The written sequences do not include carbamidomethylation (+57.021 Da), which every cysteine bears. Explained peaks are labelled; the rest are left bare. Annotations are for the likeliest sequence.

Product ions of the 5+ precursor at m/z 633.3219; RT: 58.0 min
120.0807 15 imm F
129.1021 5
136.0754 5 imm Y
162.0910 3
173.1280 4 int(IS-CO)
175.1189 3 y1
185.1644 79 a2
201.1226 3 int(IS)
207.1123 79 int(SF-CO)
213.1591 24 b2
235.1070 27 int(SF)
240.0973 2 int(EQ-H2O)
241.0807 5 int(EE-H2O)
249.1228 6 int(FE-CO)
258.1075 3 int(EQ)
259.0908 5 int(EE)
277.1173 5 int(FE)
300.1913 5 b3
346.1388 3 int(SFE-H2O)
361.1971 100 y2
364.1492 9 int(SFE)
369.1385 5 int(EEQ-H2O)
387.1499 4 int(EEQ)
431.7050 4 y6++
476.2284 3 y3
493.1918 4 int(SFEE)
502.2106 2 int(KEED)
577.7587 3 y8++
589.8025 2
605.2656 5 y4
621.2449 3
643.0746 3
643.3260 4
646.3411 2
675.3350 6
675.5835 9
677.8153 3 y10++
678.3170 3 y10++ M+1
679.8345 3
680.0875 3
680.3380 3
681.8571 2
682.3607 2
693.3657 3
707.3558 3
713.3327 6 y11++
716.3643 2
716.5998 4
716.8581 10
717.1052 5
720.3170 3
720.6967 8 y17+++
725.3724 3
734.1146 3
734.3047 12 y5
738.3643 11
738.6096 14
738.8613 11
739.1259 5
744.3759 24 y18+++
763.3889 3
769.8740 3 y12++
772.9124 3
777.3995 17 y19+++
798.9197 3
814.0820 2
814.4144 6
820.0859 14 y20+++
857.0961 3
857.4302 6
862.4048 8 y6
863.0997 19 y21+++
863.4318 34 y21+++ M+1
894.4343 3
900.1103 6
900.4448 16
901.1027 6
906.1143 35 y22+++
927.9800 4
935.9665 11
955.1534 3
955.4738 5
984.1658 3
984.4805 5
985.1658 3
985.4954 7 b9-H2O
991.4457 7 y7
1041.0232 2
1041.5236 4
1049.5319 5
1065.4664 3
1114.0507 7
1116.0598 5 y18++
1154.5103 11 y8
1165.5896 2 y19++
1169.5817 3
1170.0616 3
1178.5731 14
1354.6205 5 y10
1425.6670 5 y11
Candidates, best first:
1) VISFEEQVASIRQHLASIYEKEEDWR - 0.99
Calculated mass: 3161.5782 Da
Precursor error: -1.6 ppm
Explained intensity: 71%
Protein match: COP9 signalosome complex subunit 4 (COPS4, Q9BT78)
Species: Homo sapiens
Precursor neutral mass: 3161.573 Da
Stretches of unproven order: V1-I2, S10-H14, S17-I18

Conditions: The sample is from Homo sapiens. The protease used was trypsin. Fragmentation: HCD.